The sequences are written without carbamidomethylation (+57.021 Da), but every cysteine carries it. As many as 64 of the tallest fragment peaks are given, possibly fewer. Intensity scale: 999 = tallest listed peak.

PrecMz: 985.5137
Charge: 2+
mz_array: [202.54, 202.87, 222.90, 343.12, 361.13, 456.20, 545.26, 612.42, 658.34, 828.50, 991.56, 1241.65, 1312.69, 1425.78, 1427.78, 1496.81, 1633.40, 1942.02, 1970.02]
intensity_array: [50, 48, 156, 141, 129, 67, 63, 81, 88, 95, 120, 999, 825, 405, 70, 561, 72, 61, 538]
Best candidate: ASDSIALASYYDTPIKVR
Match probability: 90%
Calculated mass: 1969.0157 Da
Error: -1.4 ppm
Intensity explained: 90%
Bond coverage: 8 of 17
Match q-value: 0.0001
Order taken from the database: A1-S4, S9-Y10, D12-T13, P14-R18
Assigned peaks: 343.12: b4-H2O; 361.13: b4; 456.20: b5-H2O; 545.26: b6; 612.42: y5; 658.34: b7; 828.50: y7; 991.56: y8; 1241.65: y10; 1312.69: y11; 1425.78: y12; 1496.81: y13; 1970.02: p

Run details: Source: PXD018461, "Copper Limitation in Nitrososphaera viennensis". This one is from Nitrososphaera viennensis EN76. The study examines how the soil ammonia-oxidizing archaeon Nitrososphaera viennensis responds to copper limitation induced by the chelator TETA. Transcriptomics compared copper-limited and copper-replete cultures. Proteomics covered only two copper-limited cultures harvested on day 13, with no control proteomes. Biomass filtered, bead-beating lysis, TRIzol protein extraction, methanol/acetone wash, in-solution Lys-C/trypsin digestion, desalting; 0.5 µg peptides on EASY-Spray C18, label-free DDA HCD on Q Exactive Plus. Protease for the digest: trypsin. Tandem mass spectra were obtained on Q Exactive Plus. The peak lists were processed by MaxQuant, which moves fragments of known charge to their 1+ m/z.